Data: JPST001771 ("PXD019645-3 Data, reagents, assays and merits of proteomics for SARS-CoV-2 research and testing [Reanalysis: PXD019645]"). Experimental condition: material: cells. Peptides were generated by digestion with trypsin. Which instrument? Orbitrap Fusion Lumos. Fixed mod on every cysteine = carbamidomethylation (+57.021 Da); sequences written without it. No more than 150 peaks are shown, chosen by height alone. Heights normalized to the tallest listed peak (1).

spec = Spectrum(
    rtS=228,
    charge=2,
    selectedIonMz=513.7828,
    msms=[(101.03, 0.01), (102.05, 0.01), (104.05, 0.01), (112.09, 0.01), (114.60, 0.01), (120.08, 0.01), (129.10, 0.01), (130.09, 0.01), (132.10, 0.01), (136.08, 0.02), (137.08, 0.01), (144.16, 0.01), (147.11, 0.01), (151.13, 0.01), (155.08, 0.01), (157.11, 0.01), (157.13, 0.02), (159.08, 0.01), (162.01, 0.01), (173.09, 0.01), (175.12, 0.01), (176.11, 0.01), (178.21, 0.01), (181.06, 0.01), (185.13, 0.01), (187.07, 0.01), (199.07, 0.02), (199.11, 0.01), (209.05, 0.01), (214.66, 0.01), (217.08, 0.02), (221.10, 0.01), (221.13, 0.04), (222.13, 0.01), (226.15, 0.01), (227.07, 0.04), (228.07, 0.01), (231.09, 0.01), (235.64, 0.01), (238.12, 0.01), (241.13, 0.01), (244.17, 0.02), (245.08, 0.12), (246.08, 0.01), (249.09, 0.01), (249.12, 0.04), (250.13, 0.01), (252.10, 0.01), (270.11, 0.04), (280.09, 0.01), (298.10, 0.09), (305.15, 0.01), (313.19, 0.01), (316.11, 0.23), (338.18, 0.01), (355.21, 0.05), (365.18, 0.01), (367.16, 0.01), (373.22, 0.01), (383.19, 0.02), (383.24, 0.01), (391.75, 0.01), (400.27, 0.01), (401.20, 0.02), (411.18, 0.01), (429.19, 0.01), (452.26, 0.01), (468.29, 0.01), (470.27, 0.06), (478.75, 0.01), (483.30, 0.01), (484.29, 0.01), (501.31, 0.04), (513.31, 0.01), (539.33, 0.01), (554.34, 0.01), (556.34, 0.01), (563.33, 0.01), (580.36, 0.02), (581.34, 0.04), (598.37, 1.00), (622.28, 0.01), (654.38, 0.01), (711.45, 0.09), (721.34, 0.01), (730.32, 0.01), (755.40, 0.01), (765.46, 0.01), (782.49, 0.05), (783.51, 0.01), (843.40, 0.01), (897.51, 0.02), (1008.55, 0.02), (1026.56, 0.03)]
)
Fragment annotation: 102.05: a1 | 112.09: immonium R-17 | 129.10: y1-18 | 130.09: y1-17 | 147.11: y1 | 157.13: internal-AL-28 | 159.08: internal-DA-28 | 185.13: internal-AL | 187.07: internal-DA | 199.11: internal-PT | 217.08: a2 | 226.15: y2-18 | 227.07: b2-18 | 228.07: b2-18 iso1 | 244.17: y2 | 245.08: b2 | 246.08: b2 iso1 | 298.10: b3-18 | 316.11: b3 | 355.21: internal-PTR | 383.24: y3-17 | 391.75: y7^2 | 400.27: y3 | 401.20: a4 | 411.18: b4-18 | 429.19: b4 | 452.26: internal-PTRP | 468.29: internal-LPTR | 483.30: y4-18 | 484.29: y4-17 | 501.31: y4 | 580.36: y5-18 | 581.34: y5-17 | 598.37: y5 | 711.45: y6 | 765.46: y7-17 | 782.49: y7 | 897.51: y8
Proposed sequence: EDALPTRPK (0.99)
Monoisotopic mass: 1025.5506 Da
Error: +0.5 ppm
Explained intensity: 82%
Backbone bonds with an ion: 8 of 8
Residues whose order the peaks leave open: none